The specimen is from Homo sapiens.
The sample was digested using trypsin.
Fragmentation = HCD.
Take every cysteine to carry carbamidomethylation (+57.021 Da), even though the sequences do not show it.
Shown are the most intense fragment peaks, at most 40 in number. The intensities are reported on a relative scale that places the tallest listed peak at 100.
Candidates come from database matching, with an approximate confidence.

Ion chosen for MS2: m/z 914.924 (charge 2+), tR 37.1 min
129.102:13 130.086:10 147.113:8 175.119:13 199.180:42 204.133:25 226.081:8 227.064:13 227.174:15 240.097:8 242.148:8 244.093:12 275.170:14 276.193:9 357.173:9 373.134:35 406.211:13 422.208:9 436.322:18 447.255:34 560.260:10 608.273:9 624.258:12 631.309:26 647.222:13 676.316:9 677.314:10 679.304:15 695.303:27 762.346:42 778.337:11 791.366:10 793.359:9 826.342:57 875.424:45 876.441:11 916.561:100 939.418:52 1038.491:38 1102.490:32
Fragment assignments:
826.34: y8
939.42: y9
875.42: y9-CH4SO
199.18: a2
762.35: y8-CH4SO
1038.49: y10-CH4SO
373.13: internal-QDE
1102.49: y10
204.13: y2
227.17: b2
679.30: y7
275.17: y3
406.21: y4
129.10: y1-H2O
130.09: y1-NH3
357.17: internal-LQD
608.27: y6
147.11: y1
Peptide call: ILQDEQYLM[Oxidation]ASDMAGK (uncertain); alternatively ILQDEQYLMASDM[Oxidation]AGK (uncertain)
The peaks do not settle the modification site.
Protein's organism: Homo sapiens